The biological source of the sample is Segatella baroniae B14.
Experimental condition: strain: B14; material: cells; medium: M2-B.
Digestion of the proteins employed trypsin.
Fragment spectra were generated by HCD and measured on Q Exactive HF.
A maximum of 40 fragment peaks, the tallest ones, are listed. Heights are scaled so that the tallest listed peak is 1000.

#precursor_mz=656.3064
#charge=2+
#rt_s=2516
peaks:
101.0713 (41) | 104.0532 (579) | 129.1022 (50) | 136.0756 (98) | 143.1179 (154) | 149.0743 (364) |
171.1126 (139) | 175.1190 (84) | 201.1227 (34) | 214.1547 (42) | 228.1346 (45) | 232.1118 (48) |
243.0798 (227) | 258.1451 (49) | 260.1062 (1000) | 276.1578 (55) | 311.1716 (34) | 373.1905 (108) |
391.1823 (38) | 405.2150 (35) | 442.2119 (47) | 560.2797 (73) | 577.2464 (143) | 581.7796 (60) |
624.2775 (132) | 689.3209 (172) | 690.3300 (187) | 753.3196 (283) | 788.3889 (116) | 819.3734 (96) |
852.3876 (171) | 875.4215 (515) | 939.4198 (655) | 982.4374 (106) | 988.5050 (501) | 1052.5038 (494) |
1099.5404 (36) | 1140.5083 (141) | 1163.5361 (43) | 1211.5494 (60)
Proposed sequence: MQISVENM(ox)STR
Certainty: 99%
Could also be: n/a
Chemical formula: C51H90N16O20S2 | Calculated monoisotopic mass: 1310.5959 Da | Precursor error: +1.8 ppm | Matched intensity: 74% | Bond coverage: 6 of 10 | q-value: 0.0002 | Protein match: Endoglucanase E (PBR_1985, D8DWF3) | Residues: 209-219 | Residues whose order the peaks leave open: M1-Q2, N7-T10
Peak identities: 101.0713 = imm(Q); 104.0532 = imm(M); 175.1190 = y1; 201.1227 = int(IS); 232.1118 = a2; 243.0798 = b2-17; 260.1062 = b2; 373.1905 = b3; 442.2119 = b4-18; 560.2797 = y5-64; 581.7796 = y10-18^2; 624.2775 = y5; 689.3209 = y6-64; 753.3196 = y6; 788.3889 = y7-64; 852.3876 = y7; 875.4215 = y8-64; 939.4198 = y8; 988.5050 = y9-64; 1052.5038 = y9; 1163.5361 = y10-17